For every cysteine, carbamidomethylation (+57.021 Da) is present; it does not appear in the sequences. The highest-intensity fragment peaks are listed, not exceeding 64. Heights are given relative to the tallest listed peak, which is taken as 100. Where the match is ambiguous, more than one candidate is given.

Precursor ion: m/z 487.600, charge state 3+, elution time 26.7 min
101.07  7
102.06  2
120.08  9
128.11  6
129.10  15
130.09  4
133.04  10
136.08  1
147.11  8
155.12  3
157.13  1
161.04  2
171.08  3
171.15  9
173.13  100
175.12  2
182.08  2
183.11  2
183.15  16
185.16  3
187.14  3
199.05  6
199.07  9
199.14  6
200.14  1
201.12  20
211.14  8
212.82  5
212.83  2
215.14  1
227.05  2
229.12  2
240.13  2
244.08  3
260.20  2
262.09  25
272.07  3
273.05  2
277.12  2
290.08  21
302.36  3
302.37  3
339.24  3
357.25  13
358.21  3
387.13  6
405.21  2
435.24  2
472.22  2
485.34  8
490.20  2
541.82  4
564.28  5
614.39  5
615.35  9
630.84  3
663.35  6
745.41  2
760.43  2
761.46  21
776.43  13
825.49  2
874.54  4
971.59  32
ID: TVCEPIFEKPLK
Confidence in the match: near certain, 99%
Calculated monoisotopic mass: 1459.7745 Da
Precursor neutral mass: 1459.778 Da
Stretches of unproven order: T1-V2, C3-E4
Fragment annotation:
101.07  7 [?]
102.06  2 [Imm-E]
120.08  9 [Imm-F]
128.11  6 [?]
129.10  15 [y(1)-H2O]
130.09  4 [y(1)-NH3]
133.04  10 [Imm-C(cam)]
136.08  1 [?]
147.11  8 [y(1)]
155.12  3 [?]
157.13  1 [?]
161.04  2 [?]
171.08  3 [?]
171.15  9 [?]
173.13  100 [a(2)]
175.12  2 [?]
182.08  2 [?]
183.11  2 [b(2)-H2O]
183.15  16 [int. PI-CO]
185.16  3 [?]
187.14  3 [?]
199.05  6 [?]
199.07  9 [?]
199.14  6 [?]
200.14  1 [?]
201.12  20 [b(2)]
211.14  8 [int. PI]
212.82  5 [?]
212.83  2 [?]
215.14  1 [?]
227.05  2 [?]
229.12  2 [?]
240.13  2 [?]
244.08  3 [?]
260.20  2 [y(2)]
262.09  25 [int. CE-CO]
272.07  3 [int. CE-H2O]
273.05  2 [?]
277.12  2 [int. FE]
290.08  21 [int. CE]
302.36  3 [?]
302.37  3 [?]
339.24  3 [y(3)-H2O]
357.25  13 [y(3)]
358.21  3 [int. PIF]
387.13  6 [int. CEP]
405.21  2 [int. FEK]
435.24  2 [?]
472.22  2 [?]
485.34  8 [y(4)]
490.20  2 [b(4)]
541.82  4 [y(9)-H2O++]
564.28  5 [?]
614.39  5 [y(5)]
615.35  9 [int. PIFEK]
630.84  3 [y(10)++]
663.35  6 [?]
745.41  2 [?]
760.43  2 [?]
761.46  21 [y(6)]
776.43  13 [?]
825.49  2 [?]
874.54  4 [y(7)]
971.59  32 [y(8)]

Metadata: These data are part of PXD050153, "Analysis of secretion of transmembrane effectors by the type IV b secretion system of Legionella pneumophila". Organism(s): Legionella pneumophila. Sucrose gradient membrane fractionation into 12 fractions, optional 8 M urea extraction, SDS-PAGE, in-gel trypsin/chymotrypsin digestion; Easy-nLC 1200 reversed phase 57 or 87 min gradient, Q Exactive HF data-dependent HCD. Digested with trypsin. MS2 fragmentation method: HCD.